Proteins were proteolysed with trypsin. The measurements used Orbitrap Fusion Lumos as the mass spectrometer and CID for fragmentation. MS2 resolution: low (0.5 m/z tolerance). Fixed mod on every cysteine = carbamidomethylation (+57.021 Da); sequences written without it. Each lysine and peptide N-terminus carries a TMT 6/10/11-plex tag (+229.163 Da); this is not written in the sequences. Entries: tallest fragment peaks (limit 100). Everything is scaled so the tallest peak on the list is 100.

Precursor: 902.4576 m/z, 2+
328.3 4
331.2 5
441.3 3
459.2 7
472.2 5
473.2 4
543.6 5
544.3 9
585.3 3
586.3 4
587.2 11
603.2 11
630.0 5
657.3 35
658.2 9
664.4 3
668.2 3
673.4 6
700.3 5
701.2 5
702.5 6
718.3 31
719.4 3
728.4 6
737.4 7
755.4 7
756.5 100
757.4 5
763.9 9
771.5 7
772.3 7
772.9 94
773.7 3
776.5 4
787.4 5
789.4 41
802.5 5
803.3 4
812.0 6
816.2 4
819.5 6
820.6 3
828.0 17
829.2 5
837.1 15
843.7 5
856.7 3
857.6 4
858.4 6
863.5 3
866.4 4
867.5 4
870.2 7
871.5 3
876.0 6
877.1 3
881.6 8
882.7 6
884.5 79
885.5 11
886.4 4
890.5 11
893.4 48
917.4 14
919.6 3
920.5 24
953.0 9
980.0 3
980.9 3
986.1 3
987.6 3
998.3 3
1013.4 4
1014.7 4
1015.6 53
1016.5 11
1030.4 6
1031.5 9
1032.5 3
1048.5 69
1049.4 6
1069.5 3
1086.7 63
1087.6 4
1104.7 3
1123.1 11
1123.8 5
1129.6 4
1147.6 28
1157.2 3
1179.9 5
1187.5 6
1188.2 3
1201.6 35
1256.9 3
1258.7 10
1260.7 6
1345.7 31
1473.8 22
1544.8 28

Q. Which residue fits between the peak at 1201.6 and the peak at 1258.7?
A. The match is glycine (G): gap 57.1, residue mass 57.0.

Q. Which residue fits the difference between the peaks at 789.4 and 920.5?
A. With a residue mass of 131.0, methionine (M) matches the gap of 131.1.

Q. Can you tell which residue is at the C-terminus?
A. Residue: leucine or isoleucine (L/I).

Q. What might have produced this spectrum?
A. ENALVQMADGSQAQL
Reliability: 99%
Close rivals: none

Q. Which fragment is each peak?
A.
- y4-H2O, 441.3
- b3, 544.3
- y6-H2O, 585.3
- y6-NH3, 586.3
- y6, 603.2
- b4, 657.3
- b4 iso1, 658.2
- y7-H2O, 700.3
- y7, 718.3
- y7 iso1, 719.4
- a5, 728.4
- b5, 756.5
- b5 iso1, 757.4
- y8-H2O, 771.5
- y8, 789.4
- b6-H2O, 866.4
- b6-NH3, 867.5
- b6, 884.5
- b6 iso1, 885.5
- prec-H2O++, 893.4
- y9, 920.5
- b7, 1015.6
- b7 iso1, 1016.5
- y10-H2O, 1030.4
- y10-NH3, 1031.5
- y10-NH3 iso1, 1032.5
- y10, 1048.5
- y10 iso1, 1049.4
- b8, 1086.7
- b8 iso1, 1087.6
- y11-H2O, 1129.6
- y11, 1147.6
- b9, 1201.6
- b10, 1258.7
- y12, 1260.7
- b11, 1345.7
- b12, 1473.8
- b13, 1544.8